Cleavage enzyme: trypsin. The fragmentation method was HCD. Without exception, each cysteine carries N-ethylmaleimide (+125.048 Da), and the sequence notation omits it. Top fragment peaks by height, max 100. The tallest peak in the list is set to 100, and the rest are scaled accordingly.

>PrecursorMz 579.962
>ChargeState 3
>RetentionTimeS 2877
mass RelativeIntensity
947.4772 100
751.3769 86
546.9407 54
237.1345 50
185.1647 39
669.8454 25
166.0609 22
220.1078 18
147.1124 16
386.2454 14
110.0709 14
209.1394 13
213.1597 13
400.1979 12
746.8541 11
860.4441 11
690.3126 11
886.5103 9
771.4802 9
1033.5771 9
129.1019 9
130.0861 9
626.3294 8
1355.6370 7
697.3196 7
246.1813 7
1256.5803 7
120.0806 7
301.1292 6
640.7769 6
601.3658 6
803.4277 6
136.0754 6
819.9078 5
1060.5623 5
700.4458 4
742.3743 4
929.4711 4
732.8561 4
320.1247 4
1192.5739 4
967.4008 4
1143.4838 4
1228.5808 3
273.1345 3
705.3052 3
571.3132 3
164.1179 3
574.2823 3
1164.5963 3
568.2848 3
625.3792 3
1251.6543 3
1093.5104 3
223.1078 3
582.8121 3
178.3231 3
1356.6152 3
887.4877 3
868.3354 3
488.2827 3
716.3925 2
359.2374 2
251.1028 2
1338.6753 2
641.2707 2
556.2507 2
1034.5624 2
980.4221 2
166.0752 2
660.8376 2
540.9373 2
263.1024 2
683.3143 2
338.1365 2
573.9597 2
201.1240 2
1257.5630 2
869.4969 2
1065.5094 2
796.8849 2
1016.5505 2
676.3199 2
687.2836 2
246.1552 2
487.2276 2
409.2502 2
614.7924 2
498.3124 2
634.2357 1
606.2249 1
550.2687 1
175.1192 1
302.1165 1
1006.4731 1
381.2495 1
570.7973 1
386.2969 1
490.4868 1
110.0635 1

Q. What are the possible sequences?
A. VHYSSMFDAGRQIVK, 99%

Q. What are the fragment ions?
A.
  751.38 y13++
  546.94 y14+++
  237.13 b2
  669.85 y12++
  147.11 y1
  386.25 y7++
  110.07 Imm-H
  209.14 a2
  400.20 b3
  746.85 b13++
  690.31 b12++
  886.51 y8
  771.48 y7
  1033.58 y9
  129.10 y1-H2O
  130.09 y1-NH3
  626.33 y11++
  246.18 y2
  120.08 Imm-F
  301.13 int. HY
  136.08 Imm-Y
  819.91 y14++
  700.45 y6
  742.37 y13-H2O++
  320.12 int. YSS-H2O
  967.40 b8
  273.13 int. HY-CO
  705.31 b6
  574.28 p-NH3+++
  1251.65 y11
  223.11 int. YS-CO
  582.81 y10++
  251.10 int. YS
  1338.68 y12
  556.25 b5-H2O
  660.84 y12-H2O++
  263.10 int. FD
  338.14 int. YSS
  573.96 p-H2O+++
  1016.55 y9-NH3
  487.23 b4
  110.06 b2-H2O++
Likely also present: VISGSDLELAR/2 at m/z 580.32, with y1 175.12, b2 213.16, y2 246.16, y3 359.24, y4 488.28, y5 601.37, y6 716.39, y7 803.43, y8 860.44, y9 947.48, y10 1060.56